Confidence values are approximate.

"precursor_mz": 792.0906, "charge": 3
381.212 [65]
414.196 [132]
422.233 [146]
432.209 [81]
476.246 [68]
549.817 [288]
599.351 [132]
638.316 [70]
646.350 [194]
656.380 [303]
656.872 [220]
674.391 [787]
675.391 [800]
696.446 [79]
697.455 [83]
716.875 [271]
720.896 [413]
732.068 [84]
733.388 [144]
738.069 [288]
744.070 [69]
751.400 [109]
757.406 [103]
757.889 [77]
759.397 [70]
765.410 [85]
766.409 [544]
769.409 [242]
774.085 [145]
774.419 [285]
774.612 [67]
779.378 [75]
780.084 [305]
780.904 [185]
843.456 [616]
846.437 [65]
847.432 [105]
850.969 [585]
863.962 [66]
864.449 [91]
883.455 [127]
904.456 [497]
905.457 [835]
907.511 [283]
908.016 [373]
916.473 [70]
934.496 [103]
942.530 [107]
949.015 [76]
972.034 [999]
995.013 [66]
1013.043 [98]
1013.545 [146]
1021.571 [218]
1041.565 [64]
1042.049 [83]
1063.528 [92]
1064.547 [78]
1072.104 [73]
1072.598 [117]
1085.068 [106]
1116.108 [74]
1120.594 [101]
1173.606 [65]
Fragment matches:
m/z 972.034: y(17) 2+
m/z 843.456: y(8)
m/z 850.969: y(15) 2+
m/z 766.409: b(14) 2+
m/z 720.896: y(13) 2+
m/z 908.016: y(16) 2+ 13C
m/z 656.380: y(12) 2+
m/z 549.817: y(10) 2+
m/z 907.511: y(16) 2+
m/z 716.875: b(13) 2+
m/z 769.409: b(8)-H2O
m/z 1021.571: y(18) 2+
m/z 422.233: y(8) 2+
m/z 414.196: b(5)-H2O
m/z 599.351: y(11) 2+
m/z 942.530: y(9)
m/z 757.406: b(14)-H2O 2+
m/z 934.496: b(9)
m/z 1063.528: b(10)
m/z 432.209: b(5)
m/z 757.889: b(14)-NH3 2+
m/z 916.473: b(9)-H2O
m/z 744.070: y(20) 3+
Sequence: GSSTVELIFENVRVPESNIVGK, probability 99%
Mods: none
Monoisotopic mass: 2373.2540 Da
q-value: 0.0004
Measured neutral mass: 2373.250 Da
Order not fixed by the main ion series: G1-S2, S3-T4, I8-F9, P15-K22

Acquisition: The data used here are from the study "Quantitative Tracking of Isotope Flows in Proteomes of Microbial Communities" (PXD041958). Sample conditions: organism: acid mine drainage microbial community; material: biofilm; time: time point 0; setting: laboratory bioreactor, 40 °C, aerobic. The proteins underwent trypsin digestion. The instrument was LTQ Orbitrap Velos, and the fragmentation method was CID.